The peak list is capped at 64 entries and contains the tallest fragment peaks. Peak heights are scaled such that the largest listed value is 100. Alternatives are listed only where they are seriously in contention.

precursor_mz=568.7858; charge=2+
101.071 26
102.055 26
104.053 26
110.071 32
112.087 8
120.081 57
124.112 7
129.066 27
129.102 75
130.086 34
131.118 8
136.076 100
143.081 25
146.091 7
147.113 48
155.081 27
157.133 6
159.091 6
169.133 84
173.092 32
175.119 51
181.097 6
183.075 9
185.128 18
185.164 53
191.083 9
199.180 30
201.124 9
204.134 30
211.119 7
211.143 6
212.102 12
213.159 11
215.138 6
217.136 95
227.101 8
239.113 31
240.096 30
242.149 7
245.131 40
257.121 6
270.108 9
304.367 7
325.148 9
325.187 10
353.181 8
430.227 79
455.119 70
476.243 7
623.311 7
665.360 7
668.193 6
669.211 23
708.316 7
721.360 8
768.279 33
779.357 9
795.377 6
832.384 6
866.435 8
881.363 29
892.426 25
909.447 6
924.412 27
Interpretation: IMLAYDPEGK - almost certain, 99%
Modifications: none | Calculated monoisotopic mass: 1135.5583 Da | Matched intensity: 39% | Backbone bonds with an ion: 6 of 9 | Neutral mass: 1135.557 Da
Matched peaks: immonium E at 102.055; immonium M at 104.053; y1-H2O at 129.102; y1-NH3 at 130.086; immonium Y at 136.076; y1 at 147.113; y2 at 204.134; a2 at 217.136; b2 at 245.131; y4 at 430.227; y6 at 708.316; y7 at 779.357; y8 at 892.426

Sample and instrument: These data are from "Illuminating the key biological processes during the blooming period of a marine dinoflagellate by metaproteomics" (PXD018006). Sample from Prorocentrum donghaiense. Sample details: material: cells (field phytoplankton); setting: coastal sea, dinoflagellate bloom area; extract: tryptic peptides, high-pH reversed-phase fraction. The protease here was trypsin. Spectra were acquired by HCD fragmentation; the instrument was Q Exactive HF.